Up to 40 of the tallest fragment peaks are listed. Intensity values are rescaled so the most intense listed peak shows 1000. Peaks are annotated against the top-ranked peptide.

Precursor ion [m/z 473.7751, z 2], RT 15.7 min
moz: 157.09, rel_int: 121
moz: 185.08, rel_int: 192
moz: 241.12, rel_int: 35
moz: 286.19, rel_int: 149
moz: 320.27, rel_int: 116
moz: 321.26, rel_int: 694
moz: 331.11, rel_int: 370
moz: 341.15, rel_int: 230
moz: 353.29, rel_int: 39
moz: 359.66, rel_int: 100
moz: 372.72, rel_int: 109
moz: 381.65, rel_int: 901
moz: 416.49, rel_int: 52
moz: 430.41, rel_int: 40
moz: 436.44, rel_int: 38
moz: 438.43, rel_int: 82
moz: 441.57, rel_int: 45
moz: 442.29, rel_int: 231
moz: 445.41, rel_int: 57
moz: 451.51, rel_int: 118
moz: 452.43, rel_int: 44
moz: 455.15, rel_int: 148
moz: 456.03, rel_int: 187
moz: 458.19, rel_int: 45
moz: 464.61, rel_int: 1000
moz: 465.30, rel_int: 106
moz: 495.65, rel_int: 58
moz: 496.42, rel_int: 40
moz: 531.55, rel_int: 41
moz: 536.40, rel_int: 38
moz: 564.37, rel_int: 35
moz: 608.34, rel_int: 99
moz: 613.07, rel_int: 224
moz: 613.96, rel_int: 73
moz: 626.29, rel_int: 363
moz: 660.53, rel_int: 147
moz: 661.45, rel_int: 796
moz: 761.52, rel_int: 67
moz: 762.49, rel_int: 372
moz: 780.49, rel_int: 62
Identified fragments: y2 321.26, y3 436.44, y4 564.37, y5 661.45, y5 2+ 331.11, y7 2+ 438.43, b3 286.19, b6 626.29, b6-H2O 608.34, a2 157.09, y1 or b2 185.08, y6-H2O 2+ or b7-H2O 2+ 372.72, y6 2+ or b7 2+ 381.65, y6 or b7 762.49, p-H2O 2+ 464.61
Candidate peptides:
#1 AITPQDK[+8.0142]R[+10.0083] 99%
Calculated monoisotopic mass: 945.5362 Da | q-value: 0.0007 | From protein: UPF0637 protein NWMN_0972 (NWMN_0972, A6QFW2) | Residues: 173-180

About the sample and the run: Sampled organism(s): Staphylococcus aureus subsp. aureus str. Newman. Cleavage enzyme: trypsin. MS/MS fragmentation: CID. Fragment m/z values are accurate only to about 0.5.